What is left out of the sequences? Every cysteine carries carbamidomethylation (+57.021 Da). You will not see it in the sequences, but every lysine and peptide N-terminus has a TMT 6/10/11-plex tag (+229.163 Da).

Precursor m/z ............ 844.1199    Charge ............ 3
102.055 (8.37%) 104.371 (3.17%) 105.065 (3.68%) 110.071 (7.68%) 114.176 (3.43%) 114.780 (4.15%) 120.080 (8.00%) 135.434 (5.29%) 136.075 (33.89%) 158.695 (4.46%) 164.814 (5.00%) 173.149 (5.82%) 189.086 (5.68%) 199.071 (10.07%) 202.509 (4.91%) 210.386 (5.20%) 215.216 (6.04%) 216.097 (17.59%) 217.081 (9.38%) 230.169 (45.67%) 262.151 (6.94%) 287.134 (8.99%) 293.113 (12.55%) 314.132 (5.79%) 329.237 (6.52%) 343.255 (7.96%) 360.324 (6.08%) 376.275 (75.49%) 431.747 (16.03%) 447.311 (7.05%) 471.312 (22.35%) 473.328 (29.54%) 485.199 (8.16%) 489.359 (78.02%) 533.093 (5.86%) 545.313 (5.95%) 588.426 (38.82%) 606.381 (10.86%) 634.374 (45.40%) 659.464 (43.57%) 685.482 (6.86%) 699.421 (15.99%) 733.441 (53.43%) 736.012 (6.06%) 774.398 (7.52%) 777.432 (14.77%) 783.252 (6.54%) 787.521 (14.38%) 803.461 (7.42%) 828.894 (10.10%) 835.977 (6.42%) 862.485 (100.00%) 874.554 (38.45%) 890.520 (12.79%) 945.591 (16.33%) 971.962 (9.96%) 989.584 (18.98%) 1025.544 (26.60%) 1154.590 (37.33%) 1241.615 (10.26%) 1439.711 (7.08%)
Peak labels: 376.275 (y1); 489.359 (y2); 588.426 (y3); 659.464 (y4); 787.521 (y5); 874.554 (y6); 945.591 (y7); 471.312 (b3); 634.374 (b4); 733.441 (b5); 862.485 (b6); 1025.544 (b7); 1154.590 (b8); 1241.615 (b9); 606.381 (a4); 189.086 (internal-ES-CO); 199.071 (internal-ES-H2O); 216.097 (internal-SQ); 217.081 (internal-ES); 287.134 (internal-SQA); 293.113 (internal-EY); 102.055 (imm. E); 136.075 (imm. Y); 230.169 (intact tag)
Shortlist:
- GLAYVEYESESQASQAVLK - firm, 99%
Modified residues: only the fixed ones
Calculated mass: 2529.3368 Da
Error: +0.4 ppm
Intensity explained: 72%
Backbone bonds with an ion: 14 of 18
Source protein: RRM domain-containing protein (SART3, A0ABI8A6E9)
Location: 938-956
Species: Felis catus
Precursor neutral mass: 2529.338 Da

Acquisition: Sample species: Felis catus. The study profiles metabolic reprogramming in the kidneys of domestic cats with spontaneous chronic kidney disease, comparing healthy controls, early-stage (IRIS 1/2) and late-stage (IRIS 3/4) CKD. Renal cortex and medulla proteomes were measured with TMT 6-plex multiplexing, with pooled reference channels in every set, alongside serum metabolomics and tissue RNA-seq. Digest: trypsin. Instrument of acquisition: Orbitrap Fusion Lumos.